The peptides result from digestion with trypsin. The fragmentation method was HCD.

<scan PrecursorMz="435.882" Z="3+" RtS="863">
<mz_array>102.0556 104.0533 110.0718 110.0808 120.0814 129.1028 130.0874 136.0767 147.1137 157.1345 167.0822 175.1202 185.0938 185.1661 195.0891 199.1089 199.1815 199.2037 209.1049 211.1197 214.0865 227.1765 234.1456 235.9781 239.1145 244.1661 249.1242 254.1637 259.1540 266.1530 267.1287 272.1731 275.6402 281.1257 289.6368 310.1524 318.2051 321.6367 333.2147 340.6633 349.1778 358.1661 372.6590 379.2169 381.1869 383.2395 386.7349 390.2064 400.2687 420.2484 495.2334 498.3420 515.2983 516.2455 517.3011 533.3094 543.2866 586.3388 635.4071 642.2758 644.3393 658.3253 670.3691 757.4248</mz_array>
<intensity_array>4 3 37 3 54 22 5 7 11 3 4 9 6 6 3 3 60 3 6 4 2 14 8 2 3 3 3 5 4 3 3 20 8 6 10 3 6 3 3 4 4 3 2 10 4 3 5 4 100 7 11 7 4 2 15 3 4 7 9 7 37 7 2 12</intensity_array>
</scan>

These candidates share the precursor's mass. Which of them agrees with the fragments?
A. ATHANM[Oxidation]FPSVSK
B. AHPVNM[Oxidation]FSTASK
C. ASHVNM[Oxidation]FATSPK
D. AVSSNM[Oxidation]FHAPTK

A, peptide ATHANM[Oxidation]FPSVSK. b and y ions matched to peaks: 11 for A, 3 for B, 2 for C and 1 for D.

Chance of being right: 0.99
Peak labels: Imm-M = 104.0533 | Imm-H = 110.0718 | Imm-F = 120.0814 | y(1)-H2O = 129.1028 | y(1)-NH3 = 130.0874 | y(1) = 147.1137 | y(2) = 234.1456 | b(5)-H2O++ = 239.1145 | y(5)++ = 259.1540 | b(3) = 310.1524 | b(6)++ = 321.6367 | y(3) = 333.2147 | b(4) = 381.1869 | y(4) = 420.2484 | b(5) = 495.2334 | y(5) = 517.3011 | b(6) = 642.2758